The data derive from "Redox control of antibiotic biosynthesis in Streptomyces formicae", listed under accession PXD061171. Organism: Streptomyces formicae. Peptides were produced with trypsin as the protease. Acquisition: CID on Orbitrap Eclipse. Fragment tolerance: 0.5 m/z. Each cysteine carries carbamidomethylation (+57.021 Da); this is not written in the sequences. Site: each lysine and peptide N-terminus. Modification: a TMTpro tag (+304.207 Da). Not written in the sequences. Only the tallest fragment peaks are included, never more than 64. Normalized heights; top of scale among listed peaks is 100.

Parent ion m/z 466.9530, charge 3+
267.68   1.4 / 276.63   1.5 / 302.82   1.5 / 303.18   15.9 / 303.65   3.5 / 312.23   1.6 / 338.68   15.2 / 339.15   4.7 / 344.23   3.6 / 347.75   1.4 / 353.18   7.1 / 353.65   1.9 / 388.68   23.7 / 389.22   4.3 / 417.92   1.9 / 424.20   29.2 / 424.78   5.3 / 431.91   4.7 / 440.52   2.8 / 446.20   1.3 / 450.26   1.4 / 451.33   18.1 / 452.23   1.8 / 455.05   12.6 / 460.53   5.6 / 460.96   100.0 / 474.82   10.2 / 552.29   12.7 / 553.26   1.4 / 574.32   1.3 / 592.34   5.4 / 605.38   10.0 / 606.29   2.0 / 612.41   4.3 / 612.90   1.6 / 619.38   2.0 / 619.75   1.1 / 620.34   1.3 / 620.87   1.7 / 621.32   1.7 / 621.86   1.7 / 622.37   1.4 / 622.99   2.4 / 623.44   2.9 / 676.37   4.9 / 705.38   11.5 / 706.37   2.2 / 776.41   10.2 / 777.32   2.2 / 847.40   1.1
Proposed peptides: {"ADTLAATK": "99%"}
Modified residues: only the fixed ones
Precursor mass error: -0.3 ppm
Cleavages seen: 6 of 7
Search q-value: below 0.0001
From protein: Phosphate-binding protein (KY5_3809, A0A291QBG6)
Residues: 328-335
Taxon: Streptomyces formicae
Fragment ions: 451.33 [y1]; 552.29 [y2]; 623.44 [y3]; 455.05 [y6²⁺]; 592.34 [b3]; 705.38 [b4]; 353.18 [b4²⁺]; 776.41 [b5]; 388.68 [b5²⁺]; 424.20 [b6²⁺]; 474.82 [b7²⁺]; 605.38 [y3-H2O]; 338.68 [y4-H2O²⁺]; 344.23 [b4-H2O²⁺]; 460.96 [prec-H2O³⁺]; 452.23 [y1+i]; 553.26 [y2+i]; 606.29 [y3-H2O+i]; 706.37 [b4+i]; 777.32 [b5+i]